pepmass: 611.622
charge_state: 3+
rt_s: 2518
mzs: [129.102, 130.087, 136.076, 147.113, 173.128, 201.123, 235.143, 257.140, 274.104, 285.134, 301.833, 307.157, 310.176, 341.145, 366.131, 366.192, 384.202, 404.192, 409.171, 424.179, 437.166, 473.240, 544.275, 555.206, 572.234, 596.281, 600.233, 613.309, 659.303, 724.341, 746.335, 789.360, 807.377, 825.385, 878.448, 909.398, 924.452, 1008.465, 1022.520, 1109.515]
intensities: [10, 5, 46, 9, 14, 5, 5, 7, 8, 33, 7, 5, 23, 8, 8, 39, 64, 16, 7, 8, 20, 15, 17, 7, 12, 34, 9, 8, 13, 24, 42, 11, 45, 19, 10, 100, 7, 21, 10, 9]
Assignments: 147.113 = y1 +K; 310.176 = y2 +Y; 473.240 = y3 +Y; 544.275 = y4 +A; 659.303 = y5 +D; 746.335 = y6 +S; 909.398 = y7 +Y; 1008.465 = y8 +V; 1109.515 = y9 +T; 285.134 = b2 +HF; 384.202 = b3 +V; 596.281 = b5 +PD; 724.341 = b6 +Q; 825.385 = b7 +T; 924.452 = b8 +V; 129.102 = y1-H2O; 130.087 = y1-NH3; 366.192 = b3-H2O; 807.377 = b7-H2O; 404.192 = b7-H2O(2+); 257.140 = a2; 173.128 = internal TV-CO; 201.123 = internal TV; 274.104 = internal SDA; 341.145 = internal PDQ; 366.131 = internal YSD; 437.166 = internal YSDA; 136.076 = immonium Y
First choice: HFVPDQTVYSDAYYK
ID confidence: 99%
PTMs: none | Molecular formula: C86H117N19O26 | Monoisotopic mass: 1831.8417 Da | Bonds covered: 12 of 14 | Observed mass: 1831.844 Da | Cleavage: one end was not made by the enzyme | Residues whose order the peaks leave open: H1-F2, P4-D5

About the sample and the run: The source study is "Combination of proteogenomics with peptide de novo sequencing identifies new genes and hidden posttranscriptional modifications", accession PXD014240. Species sampled: Sordaria macrospora. Sample conditions: strain: R19027 (wild type); genotype: wild type; genome: PRJNA391581; material: mycelium; time: 7 days; medium: BMM liquid medium; method: trypsin digestion, pH 8. Peptides were generated by digestion with trypsin.